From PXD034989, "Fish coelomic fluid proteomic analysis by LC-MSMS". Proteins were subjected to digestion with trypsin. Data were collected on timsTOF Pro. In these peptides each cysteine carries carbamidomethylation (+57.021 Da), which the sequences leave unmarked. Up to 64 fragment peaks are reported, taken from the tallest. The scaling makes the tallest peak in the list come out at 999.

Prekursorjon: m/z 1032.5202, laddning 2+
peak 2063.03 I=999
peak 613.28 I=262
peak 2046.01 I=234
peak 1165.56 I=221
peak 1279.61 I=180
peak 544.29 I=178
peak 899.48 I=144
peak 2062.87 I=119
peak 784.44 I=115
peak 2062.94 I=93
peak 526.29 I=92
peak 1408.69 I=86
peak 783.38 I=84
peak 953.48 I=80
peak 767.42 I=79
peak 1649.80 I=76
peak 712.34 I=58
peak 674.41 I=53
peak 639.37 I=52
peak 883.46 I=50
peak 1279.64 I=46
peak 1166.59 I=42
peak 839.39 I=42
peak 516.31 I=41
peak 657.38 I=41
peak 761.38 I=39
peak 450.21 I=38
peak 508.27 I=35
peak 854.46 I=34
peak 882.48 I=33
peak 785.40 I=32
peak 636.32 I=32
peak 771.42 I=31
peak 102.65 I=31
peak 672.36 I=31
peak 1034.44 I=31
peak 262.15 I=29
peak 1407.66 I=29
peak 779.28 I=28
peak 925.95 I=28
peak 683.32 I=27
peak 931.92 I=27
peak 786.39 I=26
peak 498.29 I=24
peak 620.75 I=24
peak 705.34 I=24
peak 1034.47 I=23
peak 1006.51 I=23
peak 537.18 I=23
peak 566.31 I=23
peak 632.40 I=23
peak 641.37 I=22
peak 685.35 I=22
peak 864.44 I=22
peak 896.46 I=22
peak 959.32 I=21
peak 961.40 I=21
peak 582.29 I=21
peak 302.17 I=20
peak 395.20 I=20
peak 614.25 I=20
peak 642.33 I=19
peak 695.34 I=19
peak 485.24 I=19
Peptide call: TISLEIQNPDGIAVYGMSR
Est. probability: 99%
Theoretical neutral mass: 2063.0357 Da
Explained intensity: 38%
Bonds covered: 13 of 18
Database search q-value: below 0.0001
From protein: Complement C3-like (LOC113065133, A0A6P6M5W1)
Location: 171-189
Neutral mass: 2063.026 Da
Order not fixed by the main ion series: T1-S3, P9-D10, G16-M17, S18-R19
Peak identities:
y2: 262.15
y4: 450.21
y5: 613.28
y6: 712.34
y7: 783.38
y8: 896.46
y9: 953.48
y11: 1165.56
y12: 1279.61
y13: 1407.66
y15: 1649.80
b3: 302.17
b5: 544.29
b6: 657.38
b8: 899.48
y13-H2O++: 695.34
b5-H2O: 526.29
b6-H2O: 639.37
b7-H2O: 767.42